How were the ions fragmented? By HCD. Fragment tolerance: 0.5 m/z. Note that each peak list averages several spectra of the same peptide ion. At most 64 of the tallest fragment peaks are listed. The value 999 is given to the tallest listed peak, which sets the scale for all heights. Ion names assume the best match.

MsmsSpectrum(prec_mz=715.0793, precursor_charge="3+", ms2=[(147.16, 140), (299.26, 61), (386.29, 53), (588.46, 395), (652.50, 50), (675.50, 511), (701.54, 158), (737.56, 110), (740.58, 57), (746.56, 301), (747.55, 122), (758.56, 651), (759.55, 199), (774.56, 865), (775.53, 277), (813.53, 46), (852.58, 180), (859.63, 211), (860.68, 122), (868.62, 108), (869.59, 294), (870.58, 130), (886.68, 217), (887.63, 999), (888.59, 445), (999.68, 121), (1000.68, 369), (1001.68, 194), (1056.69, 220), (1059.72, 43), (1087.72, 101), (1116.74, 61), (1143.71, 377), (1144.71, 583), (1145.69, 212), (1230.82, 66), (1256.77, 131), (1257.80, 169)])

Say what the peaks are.
147.16 = y1 | 588.46 = y6 | 675.50 = b6 | 701.54 = y7 | 740.58 = y8-H2O | 746.56 = a7 | 758.56 = y8 | 759.55 = y8 iso1 | 774.56 = b7 | 775.53 = b7 iso1 | 859.63 = a8 | 868.62 = y9-H2O | 869.59 = b8-H2O or y9-NH3 | 886.68 = y9 | 887.63 = b8 | 888.59 = b8 iso1 | 999.68 = y10 | 1000.68 = b9 | 1001.68 = b9 iso1 | 1056.69 = y11 | 1059.72 = a10 | 1087.72 = b10 | 1116.74 = a11 | 1143.71 = y12 | 1144.71 = b11 | 1145.69 = b11 iso1 | 1256.77 = y13 | 1257.80 = b12

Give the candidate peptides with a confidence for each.
RLFGSNVLISGLQGLGAEIAK - near certain, 99%

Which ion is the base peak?
mz=887.63; ion=b8; description=the first 8 residues (RLFGSNVL), charge 1+

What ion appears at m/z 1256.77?
The ion observed at m/z 1256.77 is y13. It represents the last 13 residues (ISGLQGLGAEIAK), charge 1+.

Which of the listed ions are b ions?
b6, b7, b8, b9, b10, b11 and b12.